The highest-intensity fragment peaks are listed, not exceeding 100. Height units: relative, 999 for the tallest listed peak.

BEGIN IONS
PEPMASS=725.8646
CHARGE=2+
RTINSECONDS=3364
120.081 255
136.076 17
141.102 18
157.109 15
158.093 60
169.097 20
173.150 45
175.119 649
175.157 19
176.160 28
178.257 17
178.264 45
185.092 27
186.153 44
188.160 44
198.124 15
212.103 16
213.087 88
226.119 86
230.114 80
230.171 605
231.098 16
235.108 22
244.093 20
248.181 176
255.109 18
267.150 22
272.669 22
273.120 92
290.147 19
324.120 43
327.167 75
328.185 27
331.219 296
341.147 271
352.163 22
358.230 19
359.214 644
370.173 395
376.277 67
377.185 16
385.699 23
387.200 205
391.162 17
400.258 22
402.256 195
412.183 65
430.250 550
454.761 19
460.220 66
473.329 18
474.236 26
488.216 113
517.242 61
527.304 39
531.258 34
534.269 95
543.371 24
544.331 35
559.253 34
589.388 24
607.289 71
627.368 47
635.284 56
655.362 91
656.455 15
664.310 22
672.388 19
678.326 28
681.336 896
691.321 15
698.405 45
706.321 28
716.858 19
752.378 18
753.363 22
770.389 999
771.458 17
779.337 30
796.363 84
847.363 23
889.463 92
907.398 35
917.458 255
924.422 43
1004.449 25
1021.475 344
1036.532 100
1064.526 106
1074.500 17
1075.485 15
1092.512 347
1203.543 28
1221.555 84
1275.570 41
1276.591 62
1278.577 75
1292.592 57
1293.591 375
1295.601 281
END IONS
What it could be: {"(+229.16)-EAPQDFFPDR": 0.99}
Molecular formula: C63[13C]4H96N15[15N]O20
Matched intensity: 78%
Backbone bonds with an ion: 9 of 9
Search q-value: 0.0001
Matched peaks: y1 175.119, y2 290.147, y3 387.200, y4 534.269, y5 681.336, y6 796.363, y7 924.422, y8 1021.475, y9 1092.512, b1 359.214, b2 430.250, b3 527.304, b4 655.362, b5 770.389, b6 917.458, b7 1064.526, y1-H2O 157.109, y1-NH3 158.093, y2-NH3 273.120, y3-NH3 370.173, y4-NH3 517.242, y5-NH3 664.310, y6-NH3 779.337, y7-NH3 907.398, y8-NH3 1004.449, y9-H2O 1074.500, y9-NH3 1075.485, b5-H2O 752.378, b5-NH3 753.363, a1 331.219, a2 402.256, a4 627.368, a6 889.463, a7 1036.532, precursor-H2O²⁺ 716.858, int AP-CO 141.102, int AP 169.097, int PD-CO 185.092, int PQ-CO 198.124, int PD 213.087, int PQ 226.119, int QD 244.093, int PQD 341.147, int QDF 391.162, int APQD 412.183, int PQDF 488.216, int PQDFF 635.284, immonium F 120.081, intact tag 230.171

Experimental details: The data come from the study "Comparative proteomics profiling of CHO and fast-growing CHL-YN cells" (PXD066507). The sample derives from Cricetulus griseus. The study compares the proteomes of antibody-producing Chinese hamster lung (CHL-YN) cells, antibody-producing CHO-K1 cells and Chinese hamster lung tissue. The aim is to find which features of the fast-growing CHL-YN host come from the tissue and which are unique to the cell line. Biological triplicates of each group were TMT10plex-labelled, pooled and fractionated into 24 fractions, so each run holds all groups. RIPA lysis, DTT/iodoacetamide, SP3 cleanup, on-bead trypsin digestion, TMT10plex labelling, pooling, basic reversed-phase fractionation into 24 fractions; nanoLC C18 90 min gradient, Orbitrap Fusion Lumos, data-dependent top-15 HCD MS2. Sample details: tmt channels: CHO-K1-IgG cells, CHL-YN-IgG cells, lung tissue (triplicates); fraction: 24. Peptides were generated by digestion with trypsin. Fragment spectra were generated by HCD and measured on Orbitrap Fusion Lumos.